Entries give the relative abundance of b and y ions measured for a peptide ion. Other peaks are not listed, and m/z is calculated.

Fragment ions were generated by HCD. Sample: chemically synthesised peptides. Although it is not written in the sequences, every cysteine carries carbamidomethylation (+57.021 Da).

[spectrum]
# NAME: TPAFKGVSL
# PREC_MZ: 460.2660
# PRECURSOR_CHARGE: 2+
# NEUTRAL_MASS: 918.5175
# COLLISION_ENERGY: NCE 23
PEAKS
132.102[7] "y1";
199.108[16] "b2";
219.134[16] "y2";
270.145[5] "b3";
318.202[1] "y3";
351.203[1] "b7^2";
361.216[2] "y7^2";
375.224[1] "y4";
394.719[5] "b8^2";
409.742[100] "y8^2";
417.213[2] "b4";
503.319[6] "y5";
545.308[1] "b5";
602.330[1] "b6";
650.387[10] "y6";
701.398[10] "b7";
721.424[29] "y7";
788.430[6] "b8";
818.477[6] "y8"

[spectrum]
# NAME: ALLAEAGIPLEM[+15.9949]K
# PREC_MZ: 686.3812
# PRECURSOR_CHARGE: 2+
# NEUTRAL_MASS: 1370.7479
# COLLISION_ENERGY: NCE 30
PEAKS
147.113[1] "y1";
185.128[44] "b2";
294.148[12] "y2";
298.213[31] "b3";
369.250[9] "b4";
423.191[5] "y3";
498.292[6] "b5";
502.260[1] "y9^2";
536.275[3] "y4";
537.779[1] "y10^2";
569.329[35] "b6";
594.321[1] "y11^2";
626.351[10] "b7";
633.328[100] "y5";
739.435[14] "b8";
746.412[7] "y6";
803.433[31] "y7";
836.488[1] "b9";
874.470[27] "y8";
1003.513[22] "y9";
1074.550[24] "y10";
1187.634[6] "y11"

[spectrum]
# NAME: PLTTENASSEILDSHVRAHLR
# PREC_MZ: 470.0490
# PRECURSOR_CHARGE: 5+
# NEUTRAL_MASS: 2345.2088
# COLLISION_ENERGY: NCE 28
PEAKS
175.119[4] "y1";
211.144[10] "b2";
296.847[1] "y7^3";
312.192[8] "b3";
325.858[13] "y8^3";
326.704[2] "y5^2";
364.200[5] "y9^3";
376.238[4] "y6^2";
401.895[12] "y10^3";
413.239[9] "b4";
439.590[17] "y11^3";
444.767[5] "y7^2";
482.604[2] "y12^3";
488.283[34] "y8^2";
511.615[15] "y13^3";
540.625[14] "y14^3";
542.282[15] "b5";
545.797[61] "y9^2";
564.304[3] "y15^3";
602.339[100] "y10^2";
641.325[2] "b18^3";
656.325[24] "b6";
658.881[62] "y11^2";
723.402[23] "y12^2";
727.362[4] "b7";
766.918[7] "y13^2";
810.434[6] "y14^2"

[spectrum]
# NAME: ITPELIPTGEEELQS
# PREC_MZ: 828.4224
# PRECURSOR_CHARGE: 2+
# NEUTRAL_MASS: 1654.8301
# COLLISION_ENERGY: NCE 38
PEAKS
106.050[23] "y1";
215.139[56] "b2";
234.108[44] "y2";
312.192[39] "b3";
347.193[8] "y3";
441.234[100] "b4";
554.318[73] "b5";
667.403[16] "b6";
989.442[16] "y9";
1051.567[4] "b10"